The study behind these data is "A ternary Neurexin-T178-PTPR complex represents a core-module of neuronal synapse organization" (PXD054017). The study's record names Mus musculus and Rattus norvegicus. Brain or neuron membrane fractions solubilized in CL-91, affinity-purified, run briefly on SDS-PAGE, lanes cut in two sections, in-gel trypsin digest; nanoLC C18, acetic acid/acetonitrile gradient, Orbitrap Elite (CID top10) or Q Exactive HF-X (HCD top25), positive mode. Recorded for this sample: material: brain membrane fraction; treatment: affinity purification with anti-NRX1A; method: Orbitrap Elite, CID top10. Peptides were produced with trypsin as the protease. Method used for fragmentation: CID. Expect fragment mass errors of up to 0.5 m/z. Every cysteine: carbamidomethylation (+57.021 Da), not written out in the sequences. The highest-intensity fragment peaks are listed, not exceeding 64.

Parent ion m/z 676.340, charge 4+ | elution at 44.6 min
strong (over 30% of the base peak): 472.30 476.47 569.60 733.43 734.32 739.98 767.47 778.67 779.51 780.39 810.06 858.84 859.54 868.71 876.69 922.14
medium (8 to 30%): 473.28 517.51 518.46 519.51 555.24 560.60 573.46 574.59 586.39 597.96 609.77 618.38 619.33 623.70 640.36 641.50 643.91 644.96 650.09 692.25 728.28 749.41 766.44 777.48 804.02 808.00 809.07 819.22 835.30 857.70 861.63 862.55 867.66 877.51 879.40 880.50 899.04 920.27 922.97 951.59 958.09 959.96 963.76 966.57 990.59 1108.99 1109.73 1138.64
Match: KFPIPGHSGDLGDGEEDPSPIQKPGK
Probability: 0.90
Not ruled out: none close
Modifications: none
Chemical formula: C119H184N32O40
Intensity explained: 27%
Bond coverage: 8 of 25
Taxon: Mus musculus
Measured neutral mass: 2701.331 Da
Fragment annotation: {"y22³⁺ or y14-H2O²⁺": 739.98, "y25³⁺": 858.84, "y24³⁺ or b16-H2O²⁺": 810.06, "b17²⁺": 876.69, "y9²⁺": 476.47, "y7": 767.47, "y19²⁺": 963.76, "b16²⁺": 819.22, "b6": 640.36, "b7 or y15²⁺": 777.48, "y22²⁺": 1108.99, "y18²⁺": 920.27, "y9": 951.59}